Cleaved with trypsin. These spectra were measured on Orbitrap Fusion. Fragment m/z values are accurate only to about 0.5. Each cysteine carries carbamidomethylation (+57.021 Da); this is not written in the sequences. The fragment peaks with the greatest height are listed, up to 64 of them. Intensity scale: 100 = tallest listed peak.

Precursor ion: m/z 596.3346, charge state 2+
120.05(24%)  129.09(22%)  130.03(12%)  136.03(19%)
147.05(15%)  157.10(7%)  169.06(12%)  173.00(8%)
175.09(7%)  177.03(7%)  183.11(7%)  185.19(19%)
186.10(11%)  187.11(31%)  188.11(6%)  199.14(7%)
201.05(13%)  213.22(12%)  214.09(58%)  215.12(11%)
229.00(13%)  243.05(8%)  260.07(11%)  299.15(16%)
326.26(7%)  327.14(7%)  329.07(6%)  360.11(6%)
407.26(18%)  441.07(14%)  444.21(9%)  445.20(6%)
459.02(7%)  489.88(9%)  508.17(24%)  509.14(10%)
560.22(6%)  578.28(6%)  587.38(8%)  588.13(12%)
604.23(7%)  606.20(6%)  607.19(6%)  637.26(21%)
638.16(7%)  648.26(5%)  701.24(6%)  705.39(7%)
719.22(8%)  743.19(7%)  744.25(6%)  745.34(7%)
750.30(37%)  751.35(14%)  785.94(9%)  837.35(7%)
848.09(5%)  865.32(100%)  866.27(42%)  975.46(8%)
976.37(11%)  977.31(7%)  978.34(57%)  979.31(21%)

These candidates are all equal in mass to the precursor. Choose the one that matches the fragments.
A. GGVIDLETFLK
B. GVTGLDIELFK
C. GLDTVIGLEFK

Answer: A
Matched b and y ions stand at 11 for A, 3 for B and 1 for C.

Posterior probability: 0.99
Peaks accounted for: 120.05 (F immonium); 129.09 (y_1-H2O); 147.05 (y_1); 214.09 (b_3); 243.05 (y_2-NH3); 260.07 (y_2); 299.15 (a_4); 327.14 (b_4); 407.26 (y_3); 489.88 (y_8++); 508.17 (y_4); 509.14 (y_4 iso1); 587.38 (precursor-H2O++); 637.26 (y_5); 638.16 (y_5 iso1); 750.30 (y_6); 751.35 (y_6 iso1); 865.32 (y_7); 866.27 (y_7 iso1); 978.34 (y_8); 979.31 (y_8 iso1)